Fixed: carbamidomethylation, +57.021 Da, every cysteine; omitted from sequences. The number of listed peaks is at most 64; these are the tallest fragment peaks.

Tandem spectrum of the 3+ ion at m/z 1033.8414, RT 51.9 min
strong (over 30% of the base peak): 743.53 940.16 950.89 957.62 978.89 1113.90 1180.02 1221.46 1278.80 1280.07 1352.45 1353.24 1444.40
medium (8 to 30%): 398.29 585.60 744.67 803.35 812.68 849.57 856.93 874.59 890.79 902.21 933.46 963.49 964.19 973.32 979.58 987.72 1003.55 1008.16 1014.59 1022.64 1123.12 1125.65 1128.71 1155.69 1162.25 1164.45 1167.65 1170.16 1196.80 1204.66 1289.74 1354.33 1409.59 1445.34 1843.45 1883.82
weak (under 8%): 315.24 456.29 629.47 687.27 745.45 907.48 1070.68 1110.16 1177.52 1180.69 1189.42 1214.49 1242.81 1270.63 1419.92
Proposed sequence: LVALFDNEEIGSESAHGAASNLMPQTIER, probability 90%
Chemical formula: C132H211N37O47S
Theoretical neutral mass: 3098.4979 Da
Mass error: +1.4 ppm
Share of listed intensity explained: 42%
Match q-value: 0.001
Protein match: aspartyl aminopeptidase (ACA1_366690, L8GM39)
Position in protein: 188-216
Taxon: Acanthamoeba castellanii
Order not shown by the fragments: L1-V2, A3-L4, E8-I10, G11-H16, G17-N21, P24-R29
Interpreted peaks: 1352.45: y25++, 1113.90: b22++, 1444.40: y27++, 743.53: y6, 1278.80: y24++, 978.89: y19++, 1221.46: y23++, 1014.59: b9-NH3, 744.67: y6 M+1, 874.59: y7, 1170.16: b23-H2O++, 1164.45: y22++, 987.72: y8, 963.49: y27+++, 856.93: b16++, 1003.55: a9, 1270.63: b12-H2O, 1242.81: y11-NH3, 629.47: y5-NH3

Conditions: The biological material was derived from Acanthamoeba castellanii. Sample conditions: strain: ATCC 30010; material: extracellular vesicles from culture supernatant; medium: PYG medium (proteose peptone yeast extract glucose); extract: exosome-like vesicle protein, trypsin digest, desalted. The protease used was trypsin. Run on LTQ Orbitrap, fragmented with CID. Fragment m/z values are accurate only to about 0.5.